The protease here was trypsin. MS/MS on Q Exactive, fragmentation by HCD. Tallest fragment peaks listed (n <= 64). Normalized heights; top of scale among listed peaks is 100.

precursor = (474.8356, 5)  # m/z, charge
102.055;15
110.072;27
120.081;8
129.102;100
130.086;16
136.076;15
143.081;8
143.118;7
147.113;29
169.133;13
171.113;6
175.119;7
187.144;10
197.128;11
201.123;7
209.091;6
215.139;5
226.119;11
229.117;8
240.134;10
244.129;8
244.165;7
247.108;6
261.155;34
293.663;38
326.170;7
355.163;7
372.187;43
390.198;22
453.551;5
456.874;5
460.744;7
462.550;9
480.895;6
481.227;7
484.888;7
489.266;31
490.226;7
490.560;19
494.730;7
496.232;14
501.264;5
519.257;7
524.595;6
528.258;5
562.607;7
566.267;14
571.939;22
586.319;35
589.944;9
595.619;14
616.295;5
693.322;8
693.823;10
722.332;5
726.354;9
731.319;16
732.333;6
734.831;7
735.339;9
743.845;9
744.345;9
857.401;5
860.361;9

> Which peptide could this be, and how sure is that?
KKEDDDEKPYHTINAPVENK [0.99]

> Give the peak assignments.
102.055 imm. E; 110.072 imm. H; 129.102 b2++; 130.086 y1-NH3; 136.076 imm. Y; 147.113 y1; 169.133 PV-CO internal; 187.144 TI-CO internal; 197.128 PV internal; 201.123 VE-CO internal; 215.139 TI internal; 229.117 VE internal; 244.129 y2-NH3; 261.155 y2; 293.663 y5++; 326.170 PVE internal; 372.187 y3-H2O; 390.198 y3; 462.550 b11+++; 489.266 y4; 494.730 b8++; 496.232 b12+++; 501.264 b4; 571.939 b14+++; 586.319 y5; 595.619 b15+++; 616.295 b5; 693.322 b11++; 693.823 b11++ isotope; 726.354 PYHTIN internal; 731.319 b6; 734.831 b12-H2O++; 735.339 b12-H2O++ isotope; 743.845 b12++; 744.345 b12++ isotope; 857.401 b14++; 860.361 b7

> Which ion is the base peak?
That's b2++ at m/z 129.102, in other words the first 2 residues (KK), charge 2+.

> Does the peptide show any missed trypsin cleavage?
Total missed: 2 (after K1 and K2).

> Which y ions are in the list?
y1, y2, y3, y4 and y5.

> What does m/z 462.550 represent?
It is b11+++ at m/z 462.550: the first 11 residues (KKEDDDEKPYH), charge 3+.